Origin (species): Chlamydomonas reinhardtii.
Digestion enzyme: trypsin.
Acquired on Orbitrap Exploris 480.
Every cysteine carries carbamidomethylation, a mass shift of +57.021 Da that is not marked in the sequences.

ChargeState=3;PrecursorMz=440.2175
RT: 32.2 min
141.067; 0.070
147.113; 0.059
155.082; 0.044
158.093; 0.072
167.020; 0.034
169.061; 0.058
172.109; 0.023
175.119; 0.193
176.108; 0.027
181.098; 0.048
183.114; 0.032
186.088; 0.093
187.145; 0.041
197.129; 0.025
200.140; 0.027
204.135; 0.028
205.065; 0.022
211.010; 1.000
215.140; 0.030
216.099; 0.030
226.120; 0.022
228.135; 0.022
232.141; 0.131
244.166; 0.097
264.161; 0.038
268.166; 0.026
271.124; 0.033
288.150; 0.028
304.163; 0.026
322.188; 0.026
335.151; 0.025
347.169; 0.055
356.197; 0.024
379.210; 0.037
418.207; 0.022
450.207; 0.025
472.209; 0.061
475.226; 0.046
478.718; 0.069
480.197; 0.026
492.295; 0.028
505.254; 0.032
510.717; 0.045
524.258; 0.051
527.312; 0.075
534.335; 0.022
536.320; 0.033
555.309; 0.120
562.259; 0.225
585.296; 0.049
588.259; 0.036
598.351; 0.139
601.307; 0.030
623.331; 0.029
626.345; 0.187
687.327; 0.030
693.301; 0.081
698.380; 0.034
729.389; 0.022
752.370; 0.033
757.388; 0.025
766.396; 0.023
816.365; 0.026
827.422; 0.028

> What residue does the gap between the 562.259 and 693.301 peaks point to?
The difference is 131.042, which corresponds to methionine (M), residue mass 131.040.

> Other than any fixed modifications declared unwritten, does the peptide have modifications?
No modifications to list.

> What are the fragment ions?
158.093 is y1-NH3, 175.119 is y1, 232.141 is y2, 268.166 is int. PGL, 271.124 is b2-NH3, 288.150 is b2, 347.169 is y3, 475.226 is y4, 527.312 is a5, 555.309 is b5, 562.259 is y5, 585.296 is y11-H2O^2, 598.351 is a6, 626.345 is b6, 693.301 is y6, 729.389 is a7, 757.388 is b7

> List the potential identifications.
MRPGLAMSQDGR
Conf.: confident, 99%